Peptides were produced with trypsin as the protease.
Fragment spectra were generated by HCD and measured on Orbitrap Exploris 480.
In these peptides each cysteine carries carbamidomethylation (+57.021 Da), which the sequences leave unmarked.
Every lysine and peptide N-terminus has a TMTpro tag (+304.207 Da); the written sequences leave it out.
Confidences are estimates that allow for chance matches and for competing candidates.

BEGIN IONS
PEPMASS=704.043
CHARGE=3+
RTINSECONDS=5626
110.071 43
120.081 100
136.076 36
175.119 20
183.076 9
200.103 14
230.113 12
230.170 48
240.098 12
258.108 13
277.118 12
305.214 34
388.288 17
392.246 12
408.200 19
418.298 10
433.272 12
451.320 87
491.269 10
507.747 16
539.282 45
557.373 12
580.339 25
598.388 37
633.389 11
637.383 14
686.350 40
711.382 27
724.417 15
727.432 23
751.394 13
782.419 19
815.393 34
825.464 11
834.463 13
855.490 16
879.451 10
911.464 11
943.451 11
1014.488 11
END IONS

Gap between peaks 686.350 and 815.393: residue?
A gap of 129.043 fits glutamate (E), residue mass 129.043.

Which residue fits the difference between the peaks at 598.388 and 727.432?
Here the gap is 129.044, a match for glutamate (E) with its residue mass of 129.043.

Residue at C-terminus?
K = lysine.

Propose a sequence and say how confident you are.
SM(+15.99)FEQAQIQEFK, probability 0.99

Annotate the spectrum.
immonium F 120.081 | y1 451.320 | b2 539.282 | b3 686.350 | y2 598.388 | whole tag 305.214 | b4 815.393 | y3 727.432 | y4 855.490 | QA internal 200.103 | EQ internal 258.108 | b4-CH4SO 751.394 | b1 392.246 | EQ-CO internal 230.113 | FE internal 277.118 | EQ-H2O internal 240.098 | b6 1014.488 | b5 943.451 | b5-CH4SO 879.451

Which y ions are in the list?
y1, y2, y3 and y4.

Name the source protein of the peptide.
Myosin regulatory light chain 2, atrial isoform (MYL7, Q01449), residues 27 to 38.

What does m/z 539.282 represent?
The peak at m/z 539.282 is the ion b2, which here means the first 2 residues (SM), charge 1+.

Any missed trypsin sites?
No missed sites.